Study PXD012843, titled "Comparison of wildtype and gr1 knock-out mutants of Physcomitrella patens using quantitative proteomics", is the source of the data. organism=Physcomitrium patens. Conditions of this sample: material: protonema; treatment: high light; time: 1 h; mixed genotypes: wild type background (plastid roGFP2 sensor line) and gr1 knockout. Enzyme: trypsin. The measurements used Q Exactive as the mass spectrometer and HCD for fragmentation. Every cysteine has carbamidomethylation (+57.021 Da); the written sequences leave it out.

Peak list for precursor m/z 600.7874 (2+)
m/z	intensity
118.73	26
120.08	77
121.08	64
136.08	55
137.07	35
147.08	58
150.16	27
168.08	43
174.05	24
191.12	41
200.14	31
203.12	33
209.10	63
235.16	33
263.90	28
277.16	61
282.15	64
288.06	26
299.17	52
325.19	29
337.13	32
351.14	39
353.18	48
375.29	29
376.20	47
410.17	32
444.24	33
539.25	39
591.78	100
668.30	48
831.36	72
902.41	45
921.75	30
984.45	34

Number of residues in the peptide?
11 amino acid residues.

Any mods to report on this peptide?
Modifications to report: none.

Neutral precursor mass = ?
1199.560 Da, found by subtracting 1.00728 from the m/z and multiplying the difference by 2.

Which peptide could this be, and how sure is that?
QGIAYEYGSGR
How sure: 99%

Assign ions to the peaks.
parent-H2O++ 591.78 | y7+ 831.36 | b3-NH3+ 282.15 | imm Y 136.08 | b3+ 299.17 | b4-NH3+ 353.18 | y6+ 668.30 | y4+ 376.20 | y8+ 902.41 | b2-H2O+ 168.08 | y5+ 539.25

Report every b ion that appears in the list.
b3.

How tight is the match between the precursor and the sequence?
Since the calculated m/z is 600.7858, the error works out to +2.6 ppm.

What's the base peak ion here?
m/z 591.78, ion parent-H2O++, the whole peptide after loss of water.